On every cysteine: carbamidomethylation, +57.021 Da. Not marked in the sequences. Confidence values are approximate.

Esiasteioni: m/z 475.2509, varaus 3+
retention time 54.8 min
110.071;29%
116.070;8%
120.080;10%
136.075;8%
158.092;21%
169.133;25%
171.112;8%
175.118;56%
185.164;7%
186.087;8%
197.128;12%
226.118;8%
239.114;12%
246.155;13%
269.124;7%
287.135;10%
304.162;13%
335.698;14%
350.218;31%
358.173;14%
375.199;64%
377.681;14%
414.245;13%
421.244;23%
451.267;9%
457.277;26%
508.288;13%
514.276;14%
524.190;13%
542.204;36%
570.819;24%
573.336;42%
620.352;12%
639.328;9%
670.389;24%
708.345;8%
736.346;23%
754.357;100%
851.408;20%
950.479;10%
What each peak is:
y1 +R: 175.118
y2 +E: 304.162
y3 +A: 375.199
y5 +VV: 573.336
y6 +P: 670.389
y6^2: 335.698
b3 +VIH: 350.218
b4 +T: 451.267
b5 +G: 508.288
b6 +M: 639.328
b7 +D: 754.357
b7^2: 377.681
b8 +P: 851.408
b9 +V: 950.479
y1-NH3: 158.092
y2-NH3: 287.135
y3-NH3: 358.173
b7-H2O: 736.346
a2: 185.164
internal PV-CO: 169.133
internal VA: 171.112
internal PV: 197.128
internal HT: 239.114
H immonium: 110.071
Proposed peptides:
* VIHTGMDPVVAER	high, 99%
Chemical formula: C61H102N18O19S | Bond coverage: 10 of 12 | Protein: Arginine deiminase (arcA, P9WQ05) | Protein positions: 326-338 | Species: Mycobacterium tuberculosis

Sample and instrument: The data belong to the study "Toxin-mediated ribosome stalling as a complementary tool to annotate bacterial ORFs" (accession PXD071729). The biological material was derived from Mycobacterium tuberculosis H37Rv. Digestion was done with trypsin. The instrument used was Orbitrap Eclipse.